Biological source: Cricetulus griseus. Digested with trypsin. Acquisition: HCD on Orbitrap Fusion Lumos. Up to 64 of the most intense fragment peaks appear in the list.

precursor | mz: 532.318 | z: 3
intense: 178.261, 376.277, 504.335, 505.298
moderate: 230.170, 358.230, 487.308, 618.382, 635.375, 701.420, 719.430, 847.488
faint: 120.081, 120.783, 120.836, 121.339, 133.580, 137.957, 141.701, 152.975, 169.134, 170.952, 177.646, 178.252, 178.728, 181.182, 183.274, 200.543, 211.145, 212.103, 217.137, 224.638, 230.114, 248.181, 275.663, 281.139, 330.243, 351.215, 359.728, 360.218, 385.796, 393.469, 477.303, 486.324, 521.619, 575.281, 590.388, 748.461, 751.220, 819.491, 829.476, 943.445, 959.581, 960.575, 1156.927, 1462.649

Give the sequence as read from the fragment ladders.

From precursor m/z 532.318 and charge 3+, the neutral mass comes to 1593.932 Da.

y series, read from the C-terminus, starting from water plus a proton (19.018):
y1 376.277: +357.259 = K(+229.16)
y2 504.335: +128.058 = Q
y3 635.375: +131.040 = M
y4 748.461: +113.086 = L/I
Interval from the last y ion to the full peptide (MH+): 846.48 = a gap, left open

The b ions, taken from the N-terminus, build up from a proton (1.007):
b1 358.230: +357.223 = Q with the terminal +229.16
b2 505.298: +147.068 = F
b3 618.382: +113.084 = L/I
b4 719.430: +101.048 = T
b5 847.488: +128.058 = Q
b6 960.575: +113.087 = L/I
Final b -> MH+ less water: 616.35 = a gap, left open

The spectrum matches [TMT6plex]-QFLTQLMQK[TMT6plex], whose calculated mass is 1593.932 Da. The masses do not tell L from I, so that choice is not read from the ladders.

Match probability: 99%
Identified fragments: immonium F = 120.081, int(TQ-H2O) = 212.103, int(TQ) = 230.114, cleaved tag = 230.170, b1 = 358.230, y1 = 376.277, a2 = 477.303, y2-H2O = 486.324, y2-NH3 = 487.308, y2 = 504.335, b2 = 505.298, a3 = 590.388, b3 = 618.382, y3 = 635.375, b4-H2O = 701.420, b4 = 719.430, y4 = 748.461, a5 = 819.491, b5-H2O = 829.476, b5 = 847.488, b6 = 960.575